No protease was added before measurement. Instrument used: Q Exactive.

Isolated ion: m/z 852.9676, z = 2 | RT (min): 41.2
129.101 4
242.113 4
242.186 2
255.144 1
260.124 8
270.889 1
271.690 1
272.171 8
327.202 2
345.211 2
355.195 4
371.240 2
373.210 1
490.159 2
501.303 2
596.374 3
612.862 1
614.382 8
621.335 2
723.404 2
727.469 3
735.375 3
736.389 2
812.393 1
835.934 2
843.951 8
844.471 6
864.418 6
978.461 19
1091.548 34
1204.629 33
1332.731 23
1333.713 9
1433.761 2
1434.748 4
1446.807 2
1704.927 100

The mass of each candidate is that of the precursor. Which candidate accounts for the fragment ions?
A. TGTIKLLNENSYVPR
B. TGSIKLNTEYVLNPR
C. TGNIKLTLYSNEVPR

A - TGTIKLLNENSYVPR. Count of matched b and y ions: 16 for A, 2 for B and 4 for C.

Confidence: firm
Fragment assignments: b3-H2O (242.113), int IK (242.186), y2-NH3 (255.144), b3 (260.124), y2 (272.171), a4 (345.211), b4-H2O (355.195), y3 (371.240), b4 (373.210), b5 (501.303), b6-H2O (596.374), b6 (614.382), y5 (621.335), y12 2+ (723.404), b7 (727.469), y6 (735.375), y7 (864.418), y8 (978.461), y9 (1091.548), y10 (1204.629), y11 (1332.731), b13 (1433.761), parent (1704.927)